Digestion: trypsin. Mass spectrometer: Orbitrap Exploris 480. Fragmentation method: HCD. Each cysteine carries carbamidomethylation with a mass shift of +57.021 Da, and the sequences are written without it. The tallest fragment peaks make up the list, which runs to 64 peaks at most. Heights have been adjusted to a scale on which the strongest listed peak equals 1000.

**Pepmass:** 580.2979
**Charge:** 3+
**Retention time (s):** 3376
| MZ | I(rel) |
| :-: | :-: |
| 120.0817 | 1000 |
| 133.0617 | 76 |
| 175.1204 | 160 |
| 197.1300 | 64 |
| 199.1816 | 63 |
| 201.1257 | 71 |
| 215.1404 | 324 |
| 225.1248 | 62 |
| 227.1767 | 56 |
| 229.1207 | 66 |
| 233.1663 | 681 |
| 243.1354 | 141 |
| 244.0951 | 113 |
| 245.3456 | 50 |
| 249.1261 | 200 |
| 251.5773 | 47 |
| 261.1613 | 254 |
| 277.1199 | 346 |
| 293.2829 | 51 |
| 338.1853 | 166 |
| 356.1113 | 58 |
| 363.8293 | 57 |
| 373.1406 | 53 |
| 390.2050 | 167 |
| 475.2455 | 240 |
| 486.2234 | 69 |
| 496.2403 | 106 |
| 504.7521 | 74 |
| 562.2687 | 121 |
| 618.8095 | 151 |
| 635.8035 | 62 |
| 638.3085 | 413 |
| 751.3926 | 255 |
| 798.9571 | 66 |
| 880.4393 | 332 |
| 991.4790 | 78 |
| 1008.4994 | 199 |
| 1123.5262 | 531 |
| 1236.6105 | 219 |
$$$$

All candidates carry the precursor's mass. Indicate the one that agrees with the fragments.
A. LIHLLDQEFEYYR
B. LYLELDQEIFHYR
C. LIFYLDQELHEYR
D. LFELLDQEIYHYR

Result: D, LFELLDQEIYHYR.

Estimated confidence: 99%
Ions assigned: 120.08 is immonium F; 175.12 is y1; 199.18 is internal-LL-CO; 201.13 is internal-LD-CO; 215.14 is internal-EL-CO; 225.12 is internal-EL-H2O; 227.18 is internal-LL; 229.12 is internal-LD; 233.17 is a2; 243.14 is internal-EL; 244.10 is internal-DQ; 249.13 is internal-FE-CO; 261.16 is b2; 277.12 is internal-FE; 338.19 is y2; 373.14 is internal-DQE; 390.21 is b3; 475.25 is y3; 486.22 is internal-LDQE; 496.24 is y7-NH3^2; 504.75 is y7^2; 562.27 is y8^2; 618.81 is y9^2; 638.31 is y4; 751.39 is y5; 880.44 is y6; 991.48 is y7-NH3; 1008.50 is y7; 1123.53 is y8; 1236.61 is y9